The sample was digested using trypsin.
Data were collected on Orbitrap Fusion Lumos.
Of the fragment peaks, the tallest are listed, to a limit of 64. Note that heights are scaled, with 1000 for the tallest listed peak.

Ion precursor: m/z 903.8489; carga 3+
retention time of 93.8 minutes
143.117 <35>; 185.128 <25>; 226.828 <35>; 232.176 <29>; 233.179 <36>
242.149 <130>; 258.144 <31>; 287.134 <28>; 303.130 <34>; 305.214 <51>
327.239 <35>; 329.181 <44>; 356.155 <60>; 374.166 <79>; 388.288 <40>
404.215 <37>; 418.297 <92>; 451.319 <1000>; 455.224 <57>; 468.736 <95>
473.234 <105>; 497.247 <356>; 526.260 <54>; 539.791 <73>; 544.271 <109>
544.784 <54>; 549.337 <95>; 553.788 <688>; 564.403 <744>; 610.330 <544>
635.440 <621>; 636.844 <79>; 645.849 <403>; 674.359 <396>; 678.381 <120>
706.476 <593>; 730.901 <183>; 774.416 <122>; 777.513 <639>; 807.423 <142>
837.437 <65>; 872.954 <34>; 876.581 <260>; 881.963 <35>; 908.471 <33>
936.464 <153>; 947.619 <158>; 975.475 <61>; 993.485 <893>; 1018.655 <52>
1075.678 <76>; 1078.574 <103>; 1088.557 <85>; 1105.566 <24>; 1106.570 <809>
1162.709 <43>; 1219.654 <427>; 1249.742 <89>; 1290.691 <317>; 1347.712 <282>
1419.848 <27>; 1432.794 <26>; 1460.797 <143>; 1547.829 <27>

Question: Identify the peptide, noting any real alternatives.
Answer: (+304.21)-LMEEEGILAGISSGAAVAAALK(+304.21) - confident

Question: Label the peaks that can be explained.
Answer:
  185.13 internal-LA
  242.15 internal-LAG
  258.14 internal-GIS
  287.13 internal-SGAA
  303.13 internal-SSGA
  305.21 tag ion
  329.18 internal-AGIS
  418.30 b1
  451.32 y1
  549.34 b2
  564.40 y2
  635.44 y3
  678.38 b3
  706.48 y4
  777.51 y5
  807.42 b4
  876.58 y6
  908.47 a5
  936.46 b5
  947.62 y7
  975.48 b6-H2O
  993.49 b6
  1018.66 y8
  1075.68 y9
  1078.57 a7
  1088.56 b7-H2O
  1106.57 b7
  1162.71 y10
  1219.65 b8
  1249.74 y11
  1290.69 b9
  1347.71 b10
  1419.85 y13
  1432.79 a11
  1460.80 b11
  1547.83 b12

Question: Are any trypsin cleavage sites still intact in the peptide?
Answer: None were missed.

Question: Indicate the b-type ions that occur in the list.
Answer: b1, b2, b3, b4, b5, b6, b7, b8, b9, b10, b11 and b12.

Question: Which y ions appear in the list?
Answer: y1, y2, y3, y4, y5, y6, y7, y8, y9, y10, y11 and y13.